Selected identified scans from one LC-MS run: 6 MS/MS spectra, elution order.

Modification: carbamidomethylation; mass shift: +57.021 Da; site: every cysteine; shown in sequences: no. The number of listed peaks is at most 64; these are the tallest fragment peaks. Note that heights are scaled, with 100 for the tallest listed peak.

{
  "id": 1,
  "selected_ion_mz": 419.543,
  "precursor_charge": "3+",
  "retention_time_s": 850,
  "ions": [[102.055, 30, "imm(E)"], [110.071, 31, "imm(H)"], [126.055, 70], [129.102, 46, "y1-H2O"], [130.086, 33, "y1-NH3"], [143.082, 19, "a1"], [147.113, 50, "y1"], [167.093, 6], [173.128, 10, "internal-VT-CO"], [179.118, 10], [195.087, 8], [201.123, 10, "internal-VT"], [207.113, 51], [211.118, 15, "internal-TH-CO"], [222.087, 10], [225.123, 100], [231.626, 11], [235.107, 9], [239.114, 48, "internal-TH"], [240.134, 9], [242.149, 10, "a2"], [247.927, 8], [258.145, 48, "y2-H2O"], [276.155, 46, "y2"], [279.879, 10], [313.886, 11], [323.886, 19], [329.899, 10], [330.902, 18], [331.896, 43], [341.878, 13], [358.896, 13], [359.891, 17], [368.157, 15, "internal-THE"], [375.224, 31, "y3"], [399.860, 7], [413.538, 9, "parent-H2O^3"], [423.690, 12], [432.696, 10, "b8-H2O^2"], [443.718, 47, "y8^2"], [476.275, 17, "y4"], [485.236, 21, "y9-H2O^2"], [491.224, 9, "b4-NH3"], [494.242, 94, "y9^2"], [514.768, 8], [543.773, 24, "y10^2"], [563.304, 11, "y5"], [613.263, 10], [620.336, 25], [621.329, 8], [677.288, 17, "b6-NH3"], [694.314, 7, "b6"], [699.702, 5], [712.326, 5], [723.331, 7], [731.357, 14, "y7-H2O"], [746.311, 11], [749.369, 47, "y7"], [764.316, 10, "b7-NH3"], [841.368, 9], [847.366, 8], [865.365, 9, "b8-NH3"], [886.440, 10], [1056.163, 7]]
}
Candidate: [+42.0106]-QVTHEGSTVEK (0.99)
Mods: acetylation on the N-terminus
Intensity explained: 58%
Neutral mass: 1255.607 Da

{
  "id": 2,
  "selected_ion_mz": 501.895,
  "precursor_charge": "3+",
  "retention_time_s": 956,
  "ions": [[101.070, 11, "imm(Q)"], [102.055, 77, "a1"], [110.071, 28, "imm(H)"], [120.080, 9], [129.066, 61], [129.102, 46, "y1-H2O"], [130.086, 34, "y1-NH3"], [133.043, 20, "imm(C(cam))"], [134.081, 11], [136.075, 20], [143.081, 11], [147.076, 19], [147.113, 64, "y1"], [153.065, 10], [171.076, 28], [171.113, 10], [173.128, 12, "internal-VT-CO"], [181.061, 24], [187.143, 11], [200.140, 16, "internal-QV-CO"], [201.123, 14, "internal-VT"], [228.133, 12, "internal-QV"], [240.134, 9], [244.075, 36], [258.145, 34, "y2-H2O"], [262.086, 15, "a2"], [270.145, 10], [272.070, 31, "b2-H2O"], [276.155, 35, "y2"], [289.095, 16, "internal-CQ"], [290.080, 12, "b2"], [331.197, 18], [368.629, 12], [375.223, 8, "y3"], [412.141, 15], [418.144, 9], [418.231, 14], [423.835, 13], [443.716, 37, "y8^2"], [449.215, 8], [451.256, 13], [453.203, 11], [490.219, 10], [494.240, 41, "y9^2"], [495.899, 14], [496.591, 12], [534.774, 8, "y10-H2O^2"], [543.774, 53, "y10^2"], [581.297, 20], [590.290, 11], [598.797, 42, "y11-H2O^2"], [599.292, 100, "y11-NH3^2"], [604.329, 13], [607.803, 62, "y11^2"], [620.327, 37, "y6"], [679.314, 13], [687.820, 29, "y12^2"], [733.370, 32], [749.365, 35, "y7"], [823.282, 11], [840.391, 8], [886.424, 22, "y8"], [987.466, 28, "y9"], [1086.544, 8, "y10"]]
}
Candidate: [+42.0106]-SCQVTHEGSTVEK (0.99)
Mods: acetylation on the N-terminus
Intensity explained: 65%
Neutral mass: 1502.663 Da

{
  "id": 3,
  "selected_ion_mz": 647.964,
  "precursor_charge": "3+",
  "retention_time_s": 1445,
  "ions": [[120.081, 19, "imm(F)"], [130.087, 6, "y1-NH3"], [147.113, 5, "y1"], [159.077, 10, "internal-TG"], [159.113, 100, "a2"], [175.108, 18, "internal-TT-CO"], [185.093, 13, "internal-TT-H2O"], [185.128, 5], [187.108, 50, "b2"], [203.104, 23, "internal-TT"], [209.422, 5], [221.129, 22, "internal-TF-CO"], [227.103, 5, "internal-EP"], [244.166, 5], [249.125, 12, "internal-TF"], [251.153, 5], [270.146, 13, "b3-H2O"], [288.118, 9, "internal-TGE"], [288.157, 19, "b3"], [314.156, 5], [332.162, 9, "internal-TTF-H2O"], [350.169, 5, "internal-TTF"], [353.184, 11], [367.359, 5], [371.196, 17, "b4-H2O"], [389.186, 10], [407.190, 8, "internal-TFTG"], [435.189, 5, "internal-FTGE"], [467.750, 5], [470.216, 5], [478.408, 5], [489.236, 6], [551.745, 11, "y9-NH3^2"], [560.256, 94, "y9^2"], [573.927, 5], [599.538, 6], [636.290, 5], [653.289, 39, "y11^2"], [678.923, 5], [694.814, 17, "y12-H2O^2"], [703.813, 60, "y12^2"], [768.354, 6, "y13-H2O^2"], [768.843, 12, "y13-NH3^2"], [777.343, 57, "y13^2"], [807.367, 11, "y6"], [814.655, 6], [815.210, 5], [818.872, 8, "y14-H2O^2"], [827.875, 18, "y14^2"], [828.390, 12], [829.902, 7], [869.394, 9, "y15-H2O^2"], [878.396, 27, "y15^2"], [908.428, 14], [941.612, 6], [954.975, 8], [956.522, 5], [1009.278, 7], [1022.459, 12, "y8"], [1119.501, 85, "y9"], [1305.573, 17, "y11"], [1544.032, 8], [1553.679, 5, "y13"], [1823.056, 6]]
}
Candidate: SVTTFTGEPNTCPRCSK (0.99)
Mods: only the fixed ones
Intensity explained: 83%
Organism: Homo sapiens
Neutral mass: 1940.870 Da

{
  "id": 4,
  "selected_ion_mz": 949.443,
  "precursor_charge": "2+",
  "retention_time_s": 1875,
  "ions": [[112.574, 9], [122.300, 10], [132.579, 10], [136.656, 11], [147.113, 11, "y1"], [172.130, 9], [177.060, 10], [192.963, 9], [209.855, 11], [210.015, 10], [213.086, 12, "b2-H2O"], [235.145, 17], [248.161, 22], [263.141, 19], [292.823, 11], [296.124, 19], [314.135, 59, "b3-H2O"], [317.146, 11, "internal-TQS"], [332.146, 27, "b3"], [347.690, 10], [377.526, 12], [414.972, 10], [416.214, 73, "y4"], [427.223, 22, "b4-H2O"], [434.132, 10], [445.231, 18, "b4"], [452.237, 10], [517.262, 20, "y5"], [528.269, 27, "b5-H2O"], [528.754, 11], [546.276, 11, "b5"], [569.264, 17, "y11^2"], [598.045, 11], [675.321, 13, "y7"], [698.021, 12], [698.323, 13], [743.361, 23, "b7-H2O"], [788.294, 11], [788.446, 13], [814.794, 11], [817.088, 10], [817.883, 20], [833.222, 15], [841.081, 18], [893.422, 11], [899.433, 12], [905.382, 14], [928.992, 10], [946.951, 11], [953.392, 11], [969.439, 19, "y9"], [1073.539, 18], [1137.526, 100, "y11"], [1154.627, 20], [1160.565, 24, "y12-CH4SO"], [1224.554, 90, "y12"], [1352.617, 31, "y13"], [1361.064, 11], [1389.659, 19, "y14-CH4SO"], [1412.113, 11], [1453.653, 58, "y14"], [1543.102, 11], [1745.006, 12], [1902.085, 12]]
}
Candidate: ETTLTQSPAFM[+15.9949]SATPGDK (0.99)
Mods: oxidation on M11
Intensity explained: 56%
Organism: Homo sapiens
Neutral mass: 1896.871 Da

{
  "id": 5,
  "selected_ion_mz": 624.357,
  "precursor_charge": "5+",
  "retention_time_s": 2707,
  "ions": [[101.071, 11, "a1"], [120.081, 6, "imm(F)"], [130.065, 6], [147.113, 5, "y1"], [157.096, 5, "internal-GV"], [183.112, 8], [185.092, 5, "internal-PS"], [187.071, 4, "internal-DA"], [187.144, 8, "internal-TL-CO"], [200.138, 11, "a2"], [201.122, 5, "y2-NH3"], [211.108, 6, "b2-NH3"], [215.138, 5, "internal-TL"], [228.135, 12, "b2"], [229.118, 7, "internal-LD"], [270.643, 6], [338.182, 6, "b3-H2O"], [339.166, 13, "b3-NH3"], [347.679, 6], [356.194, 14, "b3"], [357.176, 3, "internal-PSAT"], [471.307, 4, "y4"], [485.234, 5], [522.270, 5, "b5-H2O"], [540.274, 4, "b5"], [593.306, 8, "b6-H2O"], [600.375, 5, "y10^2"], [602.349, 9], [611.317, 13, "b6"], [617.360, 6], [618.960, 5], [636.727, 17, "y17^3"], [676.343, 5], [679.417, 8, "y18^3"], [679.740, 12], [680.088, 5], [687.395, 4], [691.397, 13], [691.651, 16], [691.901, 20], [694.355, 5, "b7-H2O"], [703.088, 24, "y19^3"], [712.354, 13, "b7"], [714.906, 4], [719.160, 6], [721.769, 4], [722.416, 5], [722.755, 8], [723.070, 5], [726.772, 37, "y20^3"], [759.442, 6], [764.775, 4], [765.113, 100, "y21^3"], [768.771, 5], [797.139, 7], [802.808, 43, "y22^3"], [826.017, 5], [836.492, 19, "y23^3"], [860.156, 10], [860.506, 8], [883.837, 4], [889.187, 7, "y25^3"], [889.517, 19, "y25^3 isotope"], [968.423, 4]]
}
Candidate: QVQPSATLDAAQPRVTGVVLFRQLAPRAK (0.99)
Mods: none
Intensity explained: 68%
Organism: Homo sapiens
Neutral mass: 3116.749 Da

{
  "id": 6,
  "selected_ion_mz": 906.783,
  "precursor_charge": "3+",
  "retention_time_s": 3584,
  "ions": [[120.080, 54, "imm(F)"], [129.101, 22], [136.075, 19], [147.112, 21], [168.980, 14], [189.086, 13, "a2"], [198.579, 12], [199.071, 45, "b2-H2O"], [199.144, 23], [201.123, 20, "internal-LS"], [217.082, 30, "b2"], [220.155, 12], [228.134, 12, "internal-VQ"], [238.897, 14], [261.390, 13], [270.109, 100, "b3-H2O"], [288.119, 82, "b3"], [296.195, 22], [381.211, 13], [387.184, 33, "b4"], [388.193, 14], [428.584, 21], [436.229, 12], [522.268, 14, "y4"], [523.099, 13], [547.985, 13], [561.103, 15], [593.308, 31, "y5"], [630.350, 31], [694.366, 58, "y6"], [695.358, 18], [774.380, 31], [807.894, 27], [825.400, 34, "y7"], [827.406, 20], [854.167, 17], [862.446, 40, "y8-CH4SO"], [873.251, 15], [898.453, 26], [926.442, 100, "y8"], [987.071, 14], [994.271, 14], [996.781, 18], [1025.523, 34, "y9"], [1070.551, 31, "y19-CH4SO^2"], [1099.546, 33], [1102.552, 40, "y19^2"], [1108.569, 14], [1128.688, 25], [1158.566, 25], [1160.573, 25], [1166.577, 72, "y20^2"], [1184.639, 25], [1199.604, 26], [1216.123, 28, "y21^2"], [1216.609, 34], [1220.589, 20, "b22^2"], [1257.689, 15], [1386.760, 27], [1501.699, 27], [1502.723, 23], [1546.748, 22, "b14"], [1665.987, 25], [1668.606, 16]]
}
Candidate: DTAVQGNIRLSFEDFVTMTASRM[+15.9949]L (0.99)
Mods: oxidation on M23
Intensity explained: 52%
Organism: Homo sapiens
Neutral mass: 2717.327 Da

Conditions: The sample derives from Homo sapiens. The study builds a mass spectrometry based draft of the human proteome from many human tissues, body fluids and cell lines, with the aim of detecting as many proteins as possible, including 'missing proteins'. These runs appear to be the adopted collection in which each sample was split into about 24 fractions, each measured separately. Acquired with HCD fragmentation.